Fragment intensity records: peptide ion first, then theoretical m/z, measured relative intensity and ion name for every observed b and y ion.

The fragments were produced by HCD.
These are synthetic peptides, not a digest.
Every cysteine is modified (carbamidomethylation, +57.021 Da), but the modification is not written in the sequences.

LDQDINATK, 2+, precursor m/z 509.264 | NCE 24
mz=147.113 int=9 (y1)
mz=229.118 int=65 (b2)
mz=248.160 int=12 (y2)
mz=319.198 int=11 (y3)
mz=357.177 int=14 (b3)
mz=395.209 int=46 (y7++)
mz=433.241 int=25 (y4)
mz=452.722 int=12 (y8++)
mz=472.204 int=11 (b4)
mz=546.325 int=22 (y5)
mz=585.288 int=4 (b5)
mz=661.352 int=53 (y6)
mz=699.331 int=2 (b6)
mz=770.368 int=2 (b7)
mz=789.410 int=100 (y7)
mz=871.416 int=2 (b8)
mz=904.437 int=88 (y8)

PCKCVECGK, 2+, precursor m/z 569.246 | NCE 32
mz=147.113 int=26 (y1)
mz=204.134 int=37 (y2)
mz=258.091 int=100 (b2)
mz=364.165 int=49 (y3)
mz=386.186 int=24 (b3)
mz=520.720 int=44 (y8++)
mz=752.307 int=58 (y6)
mz=880.402 int=92 (y7)
mz=1040.432 int=45 (y8)

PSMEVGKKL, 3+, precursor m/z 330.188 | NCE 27
mz=132.102 int=11 (y1)
mz=185.092 int=32 (b2)
mz=223.160 int=14 (y4++)
mz=260.197 int=63 (y2)
mz=272.694 int=26 (y5++)
mz=316.133 int=37 (b3)
mz=337.216 int=7 (y6++)
mz=388.292 int=12 (y3)
mz=402.736 int=31 (y7++)
mz=429.231 int=12 (b8++)
mz=445.175 int=100 (b4)
mz=445.313 int=98 (y4)
mz=446.252 int=74 (y8++)
mz=544.244 int=4 (b5)
mz=544.382 int=43 (y5)
mz=673.424 int=67 (y6)
mz=729.360 int=4 (b7)
mz=804.465 int=5 (y7)

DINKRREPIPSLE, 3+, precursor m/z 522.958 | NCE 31
mz=148.060 int=58 (y1)
mz=229.118 int=1 (b2)
mz=261.145 int=13 (y2)
mz=348.177 int=1 (y3)
mz=392.233 int=1 (b6++)
mz=445.229 int=4 (y4)
mz=456.754 int=2 (b7++)
mz=505.281 int=1 (b8++)
mz=561.823 int=24 (b9++)
mz=610.349 int=4 (b10++)
mz=653.865 int=100 (b11++)
mz=669.878 int=2 (y11++)
mz=710.407 int=78 (b12++)
mz=783.458 int=1 (b6)